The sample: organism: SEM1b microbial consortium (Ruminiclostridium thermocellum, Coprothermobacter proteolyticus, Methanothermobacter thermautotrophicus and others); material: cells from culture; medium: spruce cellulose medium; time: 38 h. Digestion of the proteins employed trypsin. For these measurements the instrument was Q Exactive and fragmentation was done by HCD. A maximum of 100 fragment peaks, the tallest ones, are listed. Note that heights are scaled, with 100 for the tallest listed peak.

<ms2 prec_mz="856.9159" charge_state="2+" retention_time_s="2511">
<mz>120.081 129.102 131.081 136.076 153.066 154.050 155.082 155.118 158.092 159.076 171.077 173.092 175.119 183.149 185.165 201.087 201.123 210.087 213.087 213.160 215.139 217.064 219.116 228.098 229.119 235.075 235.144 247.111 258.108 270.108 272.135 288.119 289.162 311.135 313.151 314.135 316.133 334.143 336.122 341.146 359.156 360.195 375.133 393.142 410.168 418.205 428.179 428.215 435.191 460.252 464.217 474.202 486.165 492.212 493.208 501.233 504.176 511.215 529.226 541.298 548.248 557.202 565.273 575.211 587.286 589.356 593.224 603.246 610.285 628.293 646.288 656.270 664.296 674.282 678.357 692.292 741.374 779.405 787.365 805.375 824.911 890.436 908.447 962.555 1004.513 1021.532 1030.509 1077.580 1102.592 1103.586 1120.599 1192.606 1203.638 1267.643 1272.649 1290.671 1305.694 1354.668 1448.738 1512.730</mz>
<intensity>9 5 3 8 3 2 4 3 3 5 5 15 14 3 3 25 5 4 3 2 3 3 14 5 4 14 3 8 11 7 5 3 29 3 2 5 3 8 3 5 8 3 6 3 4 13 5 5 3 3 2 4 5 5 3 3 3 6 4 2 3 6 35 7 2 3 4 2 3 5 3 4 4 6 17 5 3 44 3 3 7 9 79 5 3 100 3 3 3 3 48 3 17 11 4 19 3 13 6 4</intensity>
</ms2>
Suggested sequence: AEGTSM(ox)VIETIFENR
ID confidence: confident
Other contenders: n/a
Precursor mass error: +5.0 ppm; Intensity explained: 81%; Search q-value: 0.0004; Source protein: UDP-N-acetylglucosamine 1-carboxyvinyltransferase (murA, A3DIN6); Order not fixed by the main ion series: A1-E2
Interpreted peaks:
F immonium	120.081
internal GT-CO	131.081
y1-NH3	158.092
internal GT	159.076
a2	173.092
y1	175.119
internal VI-CO	185.165
b2	201.087
internal VI	213.160
internal TI	215.139
internal SM(ox)-H2O	217.064
internal M(ox)V-CO	219.116
internal SM(ox)	235.075
internal M(ox)V	247.111
b3	258.108
internal EGT-H2O	270.108
y2-NH3	272.135
internal EGT	288.119
y2	289.162
internal SM(ox)V-H2O	316.133
internal SM(ox)V	334.143
internal TSM(ox)	336.122
b4-H2O	341.146
b4	359.156
internal M(ox)VI	360.195
internal GTSM(ox)	393.142
y3	418.205
b5-H2O	428.179
internal TSM(ox)V	435.191
b6-CH4SO	529.226
y4-NH3	548.248
y4	565.273
b6-H2O	575.211
b6	593.224
b7-CH4SO	628.293
a7	664.296
b7-H2O	674.282
y5	678.357
b7	692.292
b8-CH4SO	741.374
y6	779.405
b8-H2O	787.365
b8	805.375
precursor-CH4SO(2+)	824.911
y7-H2O	890.436
y7	908.447
y8-NH3	1004.513
y8	1021.532
y9-H2O	1102.592
y9-H2O 13C	1103.586
y9	1120.599
y10-CH4SO	1203.638
y10	1267.643
y11-CH4SO	1290.671
y11	1354.668
y13-CH4SO	1448.738
y13	1512.730